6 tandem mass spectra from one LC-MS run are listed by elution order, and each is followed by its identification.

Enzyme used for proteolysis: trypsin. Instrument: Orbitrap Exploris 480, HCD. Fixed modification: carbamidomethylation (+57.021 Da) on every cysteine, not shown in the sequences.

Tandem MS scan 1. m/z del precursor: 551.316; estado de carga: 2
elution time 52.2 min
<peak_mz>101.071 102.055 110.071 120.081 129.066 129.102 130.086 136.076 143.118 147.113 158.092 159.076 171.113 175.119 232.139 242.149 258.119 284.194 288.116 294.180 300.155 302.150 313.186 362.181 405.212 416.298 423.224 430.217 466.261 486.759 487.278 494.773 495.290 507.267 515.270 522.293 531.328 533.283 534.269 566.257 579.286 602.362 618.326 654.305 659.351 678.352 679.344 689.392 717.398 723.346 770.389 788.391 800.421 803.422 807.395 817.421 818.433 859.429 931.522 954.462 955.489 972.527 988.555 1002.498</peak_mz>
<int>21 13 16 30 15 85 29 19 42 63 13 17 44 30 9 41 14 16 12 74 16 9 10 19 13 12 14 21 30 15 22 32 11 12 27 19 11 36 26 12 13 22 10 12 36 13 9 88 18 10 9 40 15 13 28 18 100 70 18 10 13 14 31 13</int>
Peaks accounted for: 147.113: y1, 416.298: y3, 531.328: y4, 602.362: y5, 689.392: y6, 818.433: y7, 931.522: y8, 466.261: y8^2, 494.773: y9^2, 171.113: b2, 284.194: b3, 129.102: y1-H2O, 130.086: y1-NH3, 800.421: y7-H2O, 143.118: a2, 288.116: int ESA, 300.155: int GIE, 102.055: immonium E
Possible peptides: {"LGIESADRLK": "99%"}

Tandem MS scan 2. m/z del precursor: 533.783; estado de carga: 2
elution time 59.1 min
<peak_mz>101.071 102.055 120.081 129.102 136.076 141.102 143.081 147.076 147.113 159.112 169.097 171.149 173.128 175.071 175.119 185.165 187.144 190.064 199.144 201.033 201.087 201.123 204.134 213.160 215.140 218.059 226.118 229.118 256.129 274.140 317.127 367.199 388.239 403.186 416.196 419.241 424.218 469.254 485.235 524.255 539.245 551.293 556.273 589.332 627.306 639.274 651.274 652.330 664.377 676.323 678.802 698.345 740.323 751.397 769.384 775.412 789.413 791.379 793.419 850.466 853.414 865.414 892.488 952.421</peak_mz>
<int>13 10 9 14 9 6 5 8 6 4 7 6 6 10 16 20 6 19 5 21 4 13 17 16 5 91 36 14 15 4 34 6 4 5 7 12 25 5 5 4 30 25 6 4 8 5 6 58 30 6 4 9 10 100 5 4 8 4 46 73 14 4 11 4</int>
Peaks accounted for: 175.119: y1, 551.293: y4, 664.377: y5, 793.419: y6, 892.488: y7, 175.071: b2, 274.140: b3, 403.186: b4, 775.412: y6-H2O, 256.129: b3-H2O, 147.076: a2, 102.055: immonium E, 136.076: immonium Y
Possible peptides: {"SSVEIYNVR": "98%"}
Apparently also in the isolation window: GCVVIDGYGK, charge 2, m/z 534.26; its peaks: 147.113: y1, 204.134: y2, 218.059: b2, 317.127: b3, 367.199: y3, 416.196: b4, 424.218: y4, 539.245: y5, 652.330: y6, 751.397: y7, 850.466: y8

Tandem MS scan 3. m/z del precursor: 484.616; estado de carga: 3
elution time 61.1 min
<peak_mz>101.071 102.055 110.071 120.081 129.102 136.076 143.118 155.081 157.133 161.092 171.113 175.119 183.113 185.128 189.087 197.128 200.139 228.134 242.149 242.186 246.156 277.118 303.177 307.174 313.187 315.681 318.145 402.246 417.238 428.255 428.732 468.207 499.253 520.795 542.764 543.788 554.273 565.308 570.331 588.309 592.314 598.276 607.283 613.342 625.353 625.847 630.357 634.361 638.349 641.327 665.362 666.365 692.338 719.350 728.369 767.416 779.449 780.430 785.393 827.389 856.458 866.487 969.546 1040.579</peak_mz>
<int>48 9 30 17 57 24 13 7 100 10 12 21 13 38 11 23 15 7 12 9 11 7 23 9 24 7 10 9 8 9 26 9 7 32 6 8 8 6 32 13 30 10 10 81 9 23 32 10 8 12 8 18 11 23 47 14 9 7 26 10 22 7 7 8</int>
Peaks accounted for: 175.119: y1, 246.156: y2, 303.177: y3, 402.246: y4, 613.342: y6, 307.174: y6^2, 728.369: y7, 856.458: y8, 428.732: y8^2, 969.546: y9, 1040.579: y10, 520.795: y10^2, 570.331: y11^2, 634.361: y12^2, 185.128: b2, 313.187: b3, 625.353: y12-H2O^2, 625.847: y12-NH3^2, 630.357: b13-H2O^2, 157.133: a2, 143.118: int VA-CO, 171.113: int VA, 200.139: int QV-CO, 228.134: int QV, 242.149: int LQ, 242.186: int LK, 101.071: immonium Q
Possible peptides: {"ALQVALKDPNVGAR": "99%"}

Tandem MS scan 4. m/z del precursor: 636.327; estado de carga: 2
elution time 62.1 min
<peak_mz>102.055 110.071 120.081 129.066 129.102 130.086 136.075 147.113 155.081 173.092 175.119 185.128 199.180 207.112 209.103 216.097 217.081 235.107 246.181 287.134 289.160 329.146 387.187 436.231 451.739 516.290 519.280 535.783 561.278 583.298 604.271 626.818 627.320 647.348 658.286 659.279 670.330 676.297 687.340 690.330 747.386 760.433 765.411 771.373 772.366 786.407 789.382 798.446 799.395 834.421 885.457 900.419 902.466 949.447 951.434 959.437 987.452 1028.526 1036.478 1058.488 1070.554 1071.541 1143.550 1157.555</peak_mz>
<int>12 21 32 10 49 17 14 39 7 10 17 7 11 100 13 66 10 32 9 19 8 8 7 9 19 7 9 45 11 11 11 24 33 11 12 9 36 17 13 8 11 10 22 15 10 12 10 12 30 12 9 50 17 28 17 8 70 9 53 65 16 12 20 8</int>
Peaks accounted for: 147.113: y1, 687.340: y5, 786.407: y6, 1028.526: y8, 1143.550: y9, 129.102: y1-H2O, 130.086: y1-NH3, 627.320: precursor-H2O^2, 102.055: immonium E, 120.081: immonium F, 136.075: immonium Y
Possible peptides: {"KDEIVTFYEK": "90%"}
Apparently also in the isolation window: TNASTESFFNR, charge 2, m/z 637.29; its peaks: 175.119: y1, 216.097: b2, 287.134: b3, 289.160: y2, 436.231: y3, 583.298: y4, 670.330: y5, 900.419: y7, 987.452: y8, 1058.488: y9

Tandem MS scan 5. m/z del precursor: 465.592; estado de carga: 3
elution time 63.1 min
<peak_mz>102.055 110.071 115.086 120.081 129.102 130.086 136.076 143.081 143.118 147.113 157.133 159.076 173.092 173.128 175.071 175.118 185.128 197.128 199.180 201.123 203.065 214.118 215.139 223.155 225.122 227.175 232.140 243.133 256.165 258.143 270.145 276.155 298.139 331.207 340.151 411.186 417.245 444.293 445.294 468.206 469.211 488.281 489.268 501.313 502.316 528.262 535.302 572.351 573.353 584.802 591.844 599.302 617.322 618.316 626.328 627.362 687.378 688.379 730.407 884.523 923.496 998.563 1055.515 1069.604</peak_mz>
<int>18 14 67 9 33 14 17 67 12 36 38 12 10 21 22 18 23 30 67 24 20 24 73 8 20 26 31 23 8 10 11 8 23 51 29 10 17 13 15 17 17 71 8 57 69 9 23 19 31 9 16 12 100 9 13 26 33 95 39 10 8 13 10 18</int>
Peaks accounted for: 147.113: y1, 276.155: y2, 489.268: y4, 626.328: y5, 1055.515: y10, 528.262: y10^2, 584.802: y11^2, 227.175: b2, 129.102: y1-H2O, 130.086: y1-NH3, 258.143: y2-H2O, 199.180: a2, 102.055: immonium E, 110.071: immonium H
Possible peptides: {"LLLGSDAVHNVEK": "90%"}
Apparently also in the isolation window: ELDAGIVGR, charge 2, m/z 465.26; its peaks: 175.118: y1, 232.140: y2, 243.133: b2, 331.207: y3, 444.293: y4, 501.313: y5, 572.351: y6, 599.302: b6, 687.378: y7

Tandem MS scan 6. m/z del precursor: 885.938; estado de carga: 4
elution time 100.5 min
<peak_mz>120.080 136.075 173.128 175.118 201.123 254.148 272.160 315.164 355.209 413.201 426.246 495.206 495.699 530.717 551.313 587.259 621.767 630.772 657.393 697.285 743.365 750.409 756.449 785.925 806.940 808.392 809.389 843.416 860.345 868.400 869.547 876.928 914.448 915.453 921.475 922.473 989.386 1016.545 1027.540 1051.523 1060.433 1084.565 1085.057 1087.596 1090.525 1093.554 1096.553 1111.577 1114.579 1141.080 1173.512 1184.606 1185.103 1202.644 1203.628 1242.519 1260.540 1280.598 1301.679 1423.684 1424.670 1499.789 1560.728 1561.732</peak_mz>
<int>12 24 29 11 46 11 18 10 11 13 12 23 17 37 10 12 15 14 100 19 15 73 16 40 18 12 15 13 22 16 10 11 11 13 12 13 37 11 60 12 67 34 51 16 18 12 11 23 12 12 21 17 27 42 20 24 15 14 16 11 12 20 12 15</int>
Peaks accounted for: 355.209: y3, 426.246: y4, 1093.554: y10, 1423.684: y13, 1560.728: y14, 1027.540: y19^2, 1084.565: y20^2, 1141.080: y21^2, 1184.606: y22^2, 697.285: b8, 860.345: b9, 989.386: b10, 495.206: b10^2, 1060.433: b11, 530.717: b11^2, 1173.512: b12, 587.259: b12^2, 1260.540: b13, 630.772: b13^2, 201.123: y2-NH3, 1242.519: b13-H2O, 621.767: b13-H2O^2, 315.164: int SIN, 136.075: immonium Y, 1085.057: y20^2 isotope, 1185.103: y22^2 isotope, 1561.732: y14 isotope
Possible peptides: {"AAHGESSGYEALSINPVALIHSENPDQDLVAHAK": "90%"}
Apparently also in the isolation window: TVAPTVDAM[Oxidation]IVPGSGLVK, charge 2, m/z 885.99; its peaks: 272.160: b3, 657.393: y7, 869.547: y9, 1114.579: b11, 1202.644: y12